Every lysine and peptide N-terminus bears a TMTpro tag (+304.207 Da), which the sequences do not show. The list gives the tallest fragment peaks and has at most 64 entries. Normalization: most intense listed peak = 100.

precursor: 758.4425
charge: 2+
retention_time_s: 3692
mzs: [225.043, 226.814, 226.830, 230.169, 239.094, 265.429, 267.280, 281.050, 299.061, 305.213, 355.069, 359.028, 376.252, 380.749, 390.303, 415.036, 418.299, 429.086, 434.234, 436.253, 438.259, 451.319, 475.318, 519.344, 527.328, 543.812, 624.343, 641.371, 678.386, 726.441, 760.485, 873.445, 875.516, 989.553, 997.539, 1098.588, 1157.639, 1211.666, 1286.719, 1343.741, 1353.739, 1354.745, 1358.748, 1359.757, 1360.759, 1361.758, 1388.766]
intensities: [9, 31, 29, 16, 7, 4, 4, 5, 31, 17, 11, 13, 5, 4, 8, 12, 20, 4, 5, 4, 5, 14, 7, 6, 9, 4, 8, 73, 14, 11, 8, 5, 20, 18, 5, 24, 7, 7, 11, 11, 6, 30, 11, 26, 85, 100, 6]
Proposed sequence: LTLQDNPAIAR - very high
PTMs: only the fixed ones
Molecular formula: C60[13C]7H115N17[15N]2O20
Precursor error: -2.4 ppm
Explained intensity: 29%
Bonds covered: 6 of 10
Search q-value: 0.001
Neutral mass: 1514.870 Da
Stretches of unproven order: L3-Q4, P7-A8, I9-R11
Ion assignments: y6 = 641.371; y10 = 1098.588; b5 = 875.516; b1 = 418.299; b6 = 989.553; whole tag = 305.213; y5 = 527.328; a1 = 390.303; b4 = 760.485; y6-NH3 = 624.343; b8 = 1157.639; b2 = 519.344; y9 = 997.539

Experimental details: The digesting enzyme was trypsin. Instrument of acquisition: Orbitrap Fusion Lumos.